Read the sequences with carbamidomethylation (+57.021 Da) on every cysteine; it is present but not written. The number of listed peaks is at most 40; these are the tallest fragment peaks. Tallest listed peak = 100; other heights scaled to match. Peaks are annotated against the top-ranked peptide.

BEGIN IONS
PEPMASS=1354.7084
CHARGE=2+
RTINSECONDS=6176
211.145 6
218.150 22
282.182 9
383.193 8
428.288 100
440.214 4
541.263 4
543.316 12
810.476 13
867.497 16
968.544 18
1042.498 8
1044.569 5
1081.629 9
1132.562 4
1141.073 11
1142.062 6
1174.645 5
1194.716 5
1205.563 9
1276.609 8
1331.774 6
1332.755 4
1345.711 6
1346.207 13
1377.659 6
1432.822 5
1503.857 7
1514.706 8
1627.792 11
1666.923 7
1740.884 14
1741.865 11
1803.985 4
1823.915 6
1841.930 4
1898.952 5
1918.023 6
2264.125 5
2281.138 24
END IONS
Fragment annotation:
mz,ion
218.150,y(2)
428.288,y(4)
543.316,y(5)
810.476,y(8)
867.497,y(9)
968.544,y(10)
1081.629,y(11)
1194.716,y(12)
1331.774,y(13)
1432.822,y(14)
1503.857,y(15)
1666.923,y(16)
1803.985,y(17)
1918.023,y(18)
1044.569,y(20)(2+)
1174.645,y(22)(2+)
1042.498,b(10)
1205.563,b(11)
1276.609,b(12)
1377.659,b(13)
1514.706,b(14)
1627.792,b(15)
1740.884,b(16)
1841.930,b(17)
1898.952,b(18)
2281.138,b(22)
1141.073,b(22)(2+)
1823.915,b(17)-H2O
2264.125,b(22)-NH3
1132.562,b(22)-NH3(2+)
1345.711,parent-H2O(2+)
1346.207,parent-NH3(2+)
211.145,internal PI
282.182,internal PIA
383.193,internal PGID
Best hit: GTSDFLGINHYATHLITGPGIDPIAK [almost certain, 99%]
Modified residues: none | Calculated mass: 2707.3970 Da | Backbone bonds with an ion: 16 of 25 | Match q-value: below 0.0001 | Protein match: beta-glucosidase (692627, Q86D78) | Location: 320-345 | Order not shown by the fragments: G1-D4, F5-L6, G7-I8, P19-I21, P23-I24, A25-K26

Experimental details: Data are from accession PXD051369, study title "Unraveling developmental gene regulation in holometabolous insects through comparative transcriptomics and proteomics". Species sampled: Bombyx mori. Sample conditions: material: whole animal; time: pupa, day 3 post-pupation; stage: pupa. Peptides were generated by digestion with trypsin. Run on Orbitrap Exploris 480, fragmented with HCD.